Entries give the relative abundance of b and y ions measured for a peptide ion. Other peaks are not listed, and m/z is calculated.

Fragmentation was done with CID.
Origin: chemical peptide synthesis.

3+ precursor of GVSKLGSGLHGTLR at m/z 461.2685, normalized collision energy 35
157.097 (505) [b2]
175.119 (361) [y1]
195.129 (101) [y3^2+]
243.158 (54) [b5^2+]
244.129 (278) [b3]
288.203 (173) [y2]
292.169 (4563) [y5^2+]
315.184 (215) [b7^2+]
348.711 (247) [y6^2+]
372.224 (275) [b4]
377.222 (475) [y7^2+]
389.251 (508) [y3]
400.237 (145) [b9^2+]
420.738 (817) [y8^2+]
446.272 (6660) [y4]
449.249 (9360) [y9^2+]
468.767 (812) [b10^2+]
485.308 (887) [b5]
497.277 (1154) [b11^2+]
505.791 (10000) [y10^2+]
542.330 (188) [b6]
547.801 (186) [b12^2+]
569.838 (1808) [y11^2+]
583.331 (2114) [y5]
604.343 (992) [b13^2+]
613.354 (6514) [y12^2+]
629.362 (103) [b7]
686.383 (595) [b8]
696.415 (127) [y6]
753.437 (209) [y7]
799.467 (1412) [b9]
840.469 (148) [y8]
897.490 (490) [y9]
936.526 (8) [b10]
993.548 (14) [b11]
1010.574 (266) [y10]

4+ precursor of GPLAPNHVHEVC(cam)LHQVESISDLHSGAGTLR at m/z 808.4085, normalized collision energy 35
259.158 (170) [y5^2+]
268.166 (346) [b3]
288.203 (638) [y2]
304.507 (281) [y9^3+]
308.500 (78) [b9^3+]
331.185 (132) [y7^2+]
339.203 (1187) [b4]
344.182 (880) [b7^2+]
351.514 (221) [b10^3+]
384.537 (452) [b11^3+]
389.251 (584) [y3]
399.714 (489) [y8^2+]
409.554 (139) [y12^3+]
436.255 (486) [b5]
438.565 (596) [y13^3+]
446.272 (2168) [y4]
456.257 (4558) [y9^2+]
462.246 (658) [b9^2+]
475.575 (545) [b13^3+]
481.579 (367) [y14^3+]
514.602 (847) [y15^3+]
517.309 (1562) [y5]
521.261 (1020) [b14^3+]
526.767 (73) [b10^2+]
550.298 (730) [b6]
557.286 (2961) [y11^2+]
557.288 (2961) [y16^3+]
574.331 (5420) [y6]
576.301 (1033) [b11^2+]
613.828 (2271) [y12^2+]
640.669 (1140) [y18^3+]
656.317 (1217) [b12^2+]
657.344 (2247) [y13^2+]
661.363 (9819) [y7]
687.357 (2180) [b7]
694.013 (3616) [y19^3+]
727.036 (3970) [y20^3+]
735.701 (5347) [b20^3+]
770.050 (3909) [y21^3+]
771.400 (3640) [y15^2+]
774.043 (3435) [b21^3+]
786.426 (10000) [b8]
815.736 (782) [y22^3+]
835.429 (5884) [y16^2+]
848.759 (846) [y23^3+]
857.424 (2898) [b23^3+]
886.435 (3772) [b24^3+]
894.445 (1121) [y24^3+]
894.952 (2678) [b16^2+]
903.958 (2444) [y17^2+]
905.442 (2061) [b25^3+]
911.506 (2474) [y9]
923.485 (1655) [b9]
959.473 (6602) [b17^2+]
964.810 (1272) [y26^3+]
981.810 (835) [b28^3+]
988.490 (6841) [y27^3+]
1002.989 (1118) [b18^2+]
1026.184 (3672) [y28^3+]
1026.533 (4426) [y10]
1040.516 (2393) [y19^2+]
1052.527 (1892) [b10]
1058.535 (480) [y29^3+]
1059.531 (1024) [b19^2+]
1090.050 (2456) [y20^2+]
1113.565 (2261) [y11]
1154.571 (762) [y21^2+]
1160.561 (6729) [b21^2+]
1226.649 (618) [y12]
1272.635 (971) [y23^2+]
1311.626 (672) [b12]
1313.681 (278) [y13]
1329.148 (182) [b24^2+]
1357.659 (148) [b25^2+]
1398.186 (188) [y25^2+]
1424.710 (662) [b13]
1442.723 (682) [y14]
1446.712 (47) [y26^2+]
1528.754 (132) [b29^2+]
1541.792 (255) [y15]
1788.896 (173) [b16]

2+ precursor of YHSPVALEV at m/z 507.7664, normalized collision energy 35
243.111 (385) [b4^2+]
247.129 (1410) [y2]
301.130 (89) [b2]
328.164 (33) [b6^2+]
360.213 (445) [y3]
384.706 (910) [b7^2+]
388.162 (74) [b3]
426.235 (130) [y8^2+]
431.250 (463) [y4]
449.227 (10000) [b8^2+]
485.214 (601) [b4]
530.318 (7) [y5]
584.283 (762) [b5]
627.371 (55) [y6]
655.320 (1071) [b6]
714.403 (83) [y7]
768.404 (4688) [b7]
851.462 (2) [y8]
897.446 (1885) [b8]